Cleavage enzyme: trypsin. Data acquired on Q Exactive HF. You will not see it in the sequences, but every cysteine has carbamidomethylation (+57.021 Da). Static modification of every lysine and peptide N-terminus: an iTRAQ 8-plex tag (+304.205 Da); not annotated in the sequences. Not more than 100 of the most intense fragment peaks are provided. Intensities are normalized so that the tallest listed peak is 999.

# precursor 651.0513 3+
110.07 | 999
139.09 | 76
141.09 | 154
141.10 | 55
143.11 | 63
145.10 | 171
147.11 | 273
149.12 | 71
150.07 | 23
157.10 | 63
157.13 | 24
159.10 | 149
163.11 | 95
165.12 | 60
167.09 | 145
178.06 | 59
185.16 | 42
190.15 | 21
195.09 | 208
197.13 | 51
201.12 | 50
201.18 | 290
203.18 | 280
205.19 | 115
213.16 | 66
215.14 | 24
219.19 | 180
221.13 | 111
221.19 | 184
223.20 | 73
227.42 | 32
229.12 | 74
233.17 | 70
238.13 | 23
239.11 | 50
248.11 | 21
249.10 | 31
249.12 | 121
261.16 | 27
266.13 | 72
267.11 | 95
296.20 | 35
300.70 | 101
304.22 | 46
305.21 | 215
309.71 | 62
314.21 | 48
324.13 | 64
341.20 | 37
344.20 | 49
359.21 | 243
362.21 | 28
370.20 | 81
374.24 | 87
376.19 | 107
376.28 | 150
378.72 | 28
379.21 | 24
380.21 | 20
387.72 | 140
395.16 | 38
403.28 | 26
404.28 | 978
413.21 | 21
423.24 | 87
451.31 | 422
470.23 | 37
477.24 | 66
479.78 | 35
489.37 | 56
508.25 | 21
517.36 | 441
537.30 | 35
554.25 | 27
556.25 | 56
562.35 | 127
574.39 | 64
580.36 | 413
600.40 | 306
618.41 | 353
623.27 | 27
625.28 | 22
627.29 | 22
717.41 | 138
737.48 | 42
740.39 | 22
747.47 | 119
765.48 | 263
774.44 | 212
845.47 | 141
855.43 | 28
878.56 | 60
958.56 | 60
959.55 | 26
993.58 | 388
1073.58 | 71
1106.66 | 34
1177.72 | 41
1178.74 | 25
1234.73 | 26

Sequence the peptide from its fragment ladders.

Precursor neutral mass is 1950.132 Da (m/z 651.0513, charge state 3+).

Stepping through the y ions from the C-terminus, beginning from water plus a proton (19.018):
y1 451.31: +432.29 = K(+304.21)
y2 580.36: +129.05 = E
y3 717.41: +137.05 = H
y4 774.44: +57.03 = G
y5 845.47: +71.03 = A
y6 958.56: +113.09 = L/I
y7 1073.58: +115.02 = D
Taking the last y ion from MH+ leaves 877.56 = residues left unassigned

b series from the N-terminal end, starting value H+ (1.007):
b1 404.28: +403.27 = V with the terminal +304.21
b2 517.36: +113.08 = L/I
b3 618.41: +101.05 = T
b4 765.48: +147.07 = F
b5 878.56: +113.08 = L/I
b6 993.58: +115.02 = D
b7 1106.66: +113.08 = L/I
b? 1234.73: +128.07 = possibly Q, or A + G (order not shown)
How far from the last b ion to MH+ minus water? 698.40 = residues left unassigned

Matched peptide: VITFIDLAGHEK. Calculated mass: 1950.140 Da. The mass differences alone cannot distinguish L from I.

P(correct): 99%
Assigned peaks: 110.07 -> Imm-H, 167.09 -> internal GH-CO, 195.09 -> internal GH, 201.12 -> internal ID-CO, 229.12 -> internal ID, 233.17 -> internal FI-CO, 249.10 -> internal HE-H2O, 249.12 -> internal TF, 261.16 -> internal FI, 267.11 -> internal HE, 359.21 -> y3²⁺, 376.28 -> a1, 378.72 -> y4-H2O²⁺, 379.21 -> y4-NH3²⁺, 387.72 -> y4²⁺, 395.16 -> internal AGHE, 404.28 -> b1, 423.24 -> y5²⁺, 451.31 -> y1, 479.78 -> y6²⁺, 489.37 -> a2, 517.36 -> b2, 537.30 -> y7²⁺, 562.35 -> y2-H2O, 580.36 -> y2, 600.40 -> b3-H2O, 618.41 -> b3, 717.41 -> y3, 737.48 -> a4, 747.47 -> b4-H2O, 765.48 -> b4, 774.44 -> y4, 845.47 -> y5, 878.56 -> b5, 958.56 -> y6, 993.58 -> b6, 1073.58 -> y7, 1106.66 -> b7, 1177.72 -> b8, 1234.73 -> b9